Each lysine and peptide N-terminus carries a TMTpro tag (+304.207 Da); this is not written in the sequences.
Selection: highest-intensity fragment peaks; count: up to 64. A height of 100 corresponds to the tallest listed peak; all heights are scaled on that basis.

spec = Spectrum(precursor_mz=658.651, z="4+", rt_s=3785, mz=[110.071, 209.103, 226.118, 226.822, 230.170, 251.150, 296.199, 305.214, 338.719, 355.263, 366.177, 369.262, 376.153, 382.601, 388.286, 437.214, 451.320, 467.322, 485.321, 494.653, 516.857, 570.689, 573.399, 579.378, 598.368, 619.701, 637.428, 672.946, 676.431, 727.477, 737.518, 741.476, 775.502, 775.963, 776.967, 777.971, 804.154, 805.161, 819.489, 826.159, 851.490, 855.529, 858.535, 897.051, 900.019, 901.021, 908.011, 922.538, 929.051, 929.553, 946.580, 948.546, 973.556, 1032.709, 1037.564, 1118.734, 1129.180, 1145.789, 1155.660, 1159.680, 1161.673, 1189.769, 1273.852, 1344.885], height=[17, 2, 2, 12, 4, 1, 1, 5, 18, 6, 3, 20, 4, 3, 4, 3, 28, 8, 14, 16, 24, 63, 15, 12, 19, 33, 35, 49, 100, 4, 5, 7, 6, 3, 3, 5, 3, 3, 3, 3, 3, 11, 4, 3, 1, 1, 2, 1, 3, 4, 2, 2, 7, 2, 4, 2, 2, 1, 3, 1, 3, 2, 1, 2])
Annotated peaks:
Imm-H: 110.071
AH internal: 209.103
PQ internal: 226.118
HL internal: 251.150
PVV internal: 296.199
whole tag: 305.214
y3++: 338.719
HLD internal: 366.177
b1++: 369.262
LDM(+15.99) internal: 376.153
AHLD internal: 437.214
y1: 451.320
b3++: 467.322
b8+++: 494.653
b4++: 516.857
b10+++: 570.689
b5++: 573.399
y2: 579.378
b11+++: 619.701
b6++: 637.428
b7++: 672.946
y3: 676.431
b1: 737.518
b8++: 741.476
y4: 775.502
b10++: 855.529
y5-CH4SO: 858.535
y5: 922.538
b11++: 929.051
b11++ iso1: 929.553
b4: 1032.709
y6: 1037.564
b5: 1145.789
b6: 1273.852
b7: 1344.885
Shortlist:
1. KPVVLQAHLDM(+15.99)VPQK: near certain
Matched intensity: 80%
Backbone bonds with an ion: 13 of 14
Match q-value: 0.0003
Observed mass: 2630.575 Da
Order taken from the database: P2-V3

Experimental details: Digestion protease: trypsin. The spectra were recorded on Orbitrap Fusion Lumos.